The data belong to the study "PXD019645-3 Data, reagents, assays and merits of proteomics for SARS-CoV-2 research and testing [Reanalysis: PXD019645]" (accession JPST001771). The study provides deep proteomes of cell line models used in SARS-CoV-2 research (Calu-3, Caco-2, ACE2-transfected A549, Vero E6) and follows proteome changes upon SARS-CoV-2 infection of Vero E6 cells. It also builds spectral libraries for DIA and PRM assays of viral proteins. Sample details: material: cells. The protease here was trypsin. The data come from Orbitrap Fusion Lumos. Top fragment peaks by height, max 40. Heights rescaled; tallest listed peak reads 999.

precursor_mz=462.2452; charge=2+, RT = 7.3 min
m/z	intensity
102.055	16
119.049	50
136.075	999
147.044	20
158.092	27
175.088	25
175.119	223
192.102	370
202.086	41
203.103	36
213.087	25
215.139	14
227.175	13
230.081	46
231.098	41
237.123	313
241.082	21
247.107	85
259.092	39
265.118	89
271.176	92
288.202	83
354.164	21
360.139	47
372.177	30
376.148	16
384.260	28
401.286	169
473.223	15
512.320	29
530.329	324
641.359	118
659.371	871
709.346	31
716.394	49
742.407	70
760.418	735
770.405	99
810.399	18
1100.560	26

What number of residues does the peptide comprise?
Number of residues: 7.

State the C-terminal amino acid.
Arginine, i.e. R.

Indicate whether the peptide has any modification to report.
No, none to report.

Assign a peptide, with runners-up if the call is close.
YTEELLR
Probability correct: 0.99
Other possibilities: none

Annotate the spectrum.
y1 175.12
y2 288.20
y3 401.29
y4 530.33
y5 659.37
y6 760.42
b2 265.12
y1-NH3 158.09
y2-NH3 271.18
y3-NH3 384.26
y4-H2O 512.32
y5-H2O 641.36
y6-H2O 742.41
b2-H2O 247.11
b3-H2O 376.15
a2 237.12
int TE-CO 203.10
int TE-H2O 213.09
int LL 227.18
int TE 231.10
int EE-H2O 241.08
int EE 259.09
int EEL-H2O 354.16
int TEE 360.14
int EEL 372.18
int TEEL 473.22
imm(E) 102.06
imm(Y) 136.08

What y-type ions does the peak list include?
y1, y2, y3, y4, y5 and y6.

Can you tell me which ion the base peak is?
m/z 136.075 is imm(Y): the immonium ion of tyrosine.

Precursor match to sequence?
Compared with the calculated m/z (462.2453), the error amounts to -0.2 ppm.

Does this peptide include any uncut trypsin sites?
No missed sites.